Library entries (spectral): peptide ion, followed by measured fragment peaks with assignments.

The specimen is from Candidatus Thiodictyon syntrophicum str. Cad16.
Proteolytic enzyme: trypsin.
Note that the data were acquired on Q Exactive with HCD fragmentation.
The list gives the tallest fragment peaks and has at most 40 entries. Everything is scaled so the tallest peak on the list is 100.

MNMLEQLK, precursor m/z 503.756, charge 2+
peak(120.081, 25)
peak(122.277, 4)
peak(129.489, 3)
peak(130.279, 4)
peak(133.532, 4)
peak(145.097, 7)
peak(149.543, 4)
peak(155.212, 4)
peak(160.270, 4)
peak(165.970, 4)
peak(173.092, 5)
peak(197.128, 5)
peak(200.164, 7)
peak(201.069, 10)
peak(221.074, 7)
peak(229.064, 8) b2-NH3
peak(243.134, 6)
peak(246.090, 40) b2
peak(260.196, 10) y2
peak(266.784, 6)
peak(299.060, 8)
peak(333.584, 6)
peak(352.668, 5)
peak(484.278, 6) int. LEQL
peak(484.899, 10)
peak(486.876, 100)
peak(499.288, 7) y4-H2O
peak(517.300, 9) y4
peak(532.076, 7)
peak(630.382, 26) y5
peak(648.379, 9)
peak(761.422, 23) y6
peak(875.462, 10) y7
peak(998.865, 7)
Estimated confidence: very strong